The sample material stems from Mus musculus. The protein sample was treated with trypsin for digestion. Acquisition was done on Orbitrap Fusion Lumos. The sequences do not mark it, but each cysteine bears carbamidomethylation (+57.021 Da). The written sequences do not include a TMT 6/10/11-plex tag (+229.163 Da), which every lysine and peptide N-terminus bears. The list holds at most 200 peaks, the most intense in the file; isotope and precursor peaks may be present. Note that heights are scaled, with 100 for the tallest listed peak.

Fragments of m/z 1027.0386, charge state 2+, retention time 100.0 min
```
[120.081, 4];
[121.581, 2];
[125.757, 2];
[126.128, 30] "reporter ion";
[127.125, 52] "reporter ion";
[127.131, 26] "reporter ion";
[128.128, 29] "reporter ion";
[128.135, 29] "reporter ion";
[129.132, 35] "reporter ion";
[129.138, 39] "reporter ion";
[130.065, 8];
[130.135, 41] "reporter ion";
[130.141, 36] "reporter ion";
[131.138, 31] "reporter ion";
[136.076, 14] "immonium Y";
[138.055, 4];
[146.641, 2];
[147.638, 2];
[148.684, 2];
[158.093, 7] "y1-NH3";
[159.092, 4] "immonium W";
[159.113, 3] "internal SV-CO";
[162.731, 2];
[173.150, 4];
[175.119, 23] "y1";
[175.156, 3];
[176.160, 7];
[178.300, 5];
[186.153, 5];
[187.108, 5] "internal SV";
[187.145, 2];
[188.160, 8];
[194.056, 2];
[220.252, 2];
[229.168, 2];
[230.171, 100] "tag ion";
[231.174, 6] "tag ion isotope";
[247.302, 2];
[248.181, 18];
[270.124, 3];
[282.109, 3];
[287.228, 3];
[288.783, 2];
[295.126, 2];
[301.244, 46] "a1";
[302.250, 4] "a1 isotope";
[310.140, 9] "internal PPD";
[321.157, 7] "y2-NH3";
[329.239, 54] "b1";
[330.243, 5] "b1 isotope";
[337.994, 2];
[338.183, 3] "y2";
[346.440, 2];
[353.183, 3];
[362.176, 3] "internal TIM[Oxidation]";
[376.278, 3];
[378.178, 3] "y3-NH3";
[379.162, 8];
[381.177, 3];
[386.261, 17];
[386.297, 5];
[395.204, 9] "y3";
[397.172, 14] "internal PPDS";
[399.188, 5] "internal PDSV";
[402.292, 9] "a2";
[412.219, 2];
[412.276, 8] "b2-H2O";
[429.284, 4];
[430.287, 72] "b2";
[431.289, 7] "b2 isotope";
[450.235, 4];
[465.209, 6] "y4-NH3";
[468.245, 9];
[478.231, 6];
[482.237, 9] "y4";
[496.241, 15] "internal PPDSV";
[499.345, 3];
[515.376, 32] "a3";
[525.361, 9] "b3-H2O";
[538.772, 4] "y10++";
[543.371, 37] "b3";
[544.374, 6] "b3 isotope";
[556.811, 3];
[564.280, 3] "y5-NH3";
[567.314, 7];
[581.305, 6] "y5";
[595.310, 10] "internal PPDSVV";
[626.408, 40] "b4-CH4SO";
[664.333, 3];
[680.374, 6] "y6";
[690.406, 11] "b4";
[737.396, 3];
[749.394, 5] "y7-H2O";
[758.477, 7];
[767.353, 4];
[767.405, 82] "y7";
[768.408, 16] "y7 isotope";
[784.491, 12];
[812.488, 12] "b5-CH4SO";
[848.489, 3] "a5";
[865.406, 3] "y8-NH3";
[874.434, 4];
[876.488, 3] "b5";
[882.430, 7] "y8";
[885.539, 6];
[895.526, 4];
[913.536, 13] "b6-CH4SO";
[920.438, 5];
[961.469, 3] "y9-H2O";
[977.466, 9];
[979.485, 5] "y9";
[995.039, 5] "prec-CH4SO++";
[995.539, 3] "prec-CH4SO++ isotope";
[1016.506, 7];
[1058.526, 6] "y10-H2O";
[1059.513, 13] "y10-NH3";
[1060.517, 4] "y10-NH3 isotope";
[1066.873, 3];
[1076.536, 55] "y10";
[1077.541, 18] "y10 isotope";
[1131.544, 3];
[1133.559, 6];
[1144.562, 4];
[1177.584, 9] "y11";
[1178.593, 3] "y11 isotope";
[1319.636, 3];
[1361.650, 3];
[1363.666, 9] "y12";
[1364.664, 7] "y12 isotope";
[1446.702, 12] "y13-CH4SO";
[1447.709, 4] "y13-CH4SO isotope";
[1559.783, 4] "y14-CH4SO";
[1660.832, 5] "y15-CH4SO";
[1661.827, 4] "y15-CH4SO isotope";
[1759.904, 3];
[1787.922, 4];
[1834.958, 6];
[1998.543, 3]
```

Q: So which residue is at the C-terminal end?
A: R, arginine.

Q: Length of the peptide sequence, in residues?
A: It contains 16 residues.

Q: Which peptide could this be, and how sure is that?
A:
  VTIM[Oxidation]WTPPDSVVSGYR | very high, 99%

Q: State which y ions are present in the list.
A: y1, y2, y3, y4, y5, y6, y7, y8, y9, y10, y11 and y12.

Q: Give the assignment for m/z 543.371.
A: Ion b3 is the peak at m/z 543.371: the first 3 residues (VTI), charge 1+.

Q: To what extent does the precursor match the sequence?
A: m/z (calc) = 1027.0349; error = +3.6 ppm.